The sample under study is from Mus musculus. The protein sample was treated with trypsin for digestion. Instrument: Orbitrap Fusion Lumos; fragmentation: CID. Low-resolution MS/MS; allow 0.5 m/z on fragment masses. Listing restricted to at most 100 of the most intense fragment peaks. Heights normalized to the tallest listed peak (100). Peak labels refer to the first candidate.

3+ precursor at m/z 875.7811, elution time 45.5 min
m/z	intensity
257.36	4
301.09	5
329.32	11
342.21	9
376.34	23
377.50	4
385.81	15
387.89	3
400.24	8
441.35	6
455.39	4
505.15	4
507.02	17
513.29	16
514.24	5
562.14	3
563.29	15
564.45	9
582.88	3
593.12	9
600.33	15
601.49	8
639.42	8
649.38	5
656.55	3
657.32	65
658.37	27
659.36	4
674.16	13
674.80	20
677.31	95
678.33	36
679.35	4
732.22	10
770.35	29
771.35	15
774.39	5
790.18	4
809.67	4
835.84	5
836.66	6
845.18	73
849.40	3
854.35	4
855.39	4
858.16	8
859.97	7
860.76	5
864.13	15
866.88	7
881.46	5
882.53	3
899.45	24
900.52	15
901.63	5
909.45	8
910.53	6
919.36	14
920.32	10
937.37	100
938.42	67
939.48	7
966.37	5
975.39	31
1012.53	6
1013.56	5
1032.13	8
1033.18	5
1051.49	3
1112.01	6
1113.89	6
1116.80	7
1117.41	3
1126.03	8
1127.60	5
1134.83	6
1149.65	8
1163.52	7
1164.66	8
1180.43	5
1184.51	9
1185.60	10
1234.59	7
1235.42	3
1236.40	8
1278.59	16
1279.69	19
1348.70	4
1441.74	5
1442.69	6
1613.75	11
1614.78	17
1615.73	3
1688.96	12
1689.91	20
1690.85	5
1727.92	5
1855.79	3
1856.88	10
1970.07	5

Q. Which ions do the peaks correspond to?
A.
376.34  y_1
513.29  y_2
600.33  y_3
657.32  y_4
770.35  y_5
385.81  y_5^2
899.45  y_6
1012.53  y_7
507.02  y_7^2
1127.60  y_8
1184.51  y_9
593.12  y_9^2
674.80  y_10^2
732.22  y_11^2
845.18  y_13^2
975.39  y_15^2
1032.13  y_16^2
400.24  b_2
563.29  b_3
677.31  b_4
774.39  b_5
937.37  b_6
1163.52  b_8
1278.59  b_9
1441.74  b_10
1613.75  b_12
864.13  b_13^2
1855.79  b_14
639.42  y_4-18
881.46  y_6-18
835.84  y_13-18^2
649.38  a_4
909.45  a_6
329.32  y_4^2 or b_1
919.36  b_14-18^2 or b_6-18
377.50  y_1 isotope
514.24  y_2 isotope
601.49  y_3 isotope
658.37  y_4 isotope
678.33  b_4 isotope
771.35  y_5 isotope
900.52  y_6 isotope
938.42  b_6 isotope

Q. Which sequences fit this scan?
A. {"(+229.16)-VAYNPYPEDYGDIEIGSHK(+229.16)": 0.99}

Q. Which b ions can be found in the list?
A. b2, b3, b4, b5, b6, b8, b9, b10, b12, b13 and b14.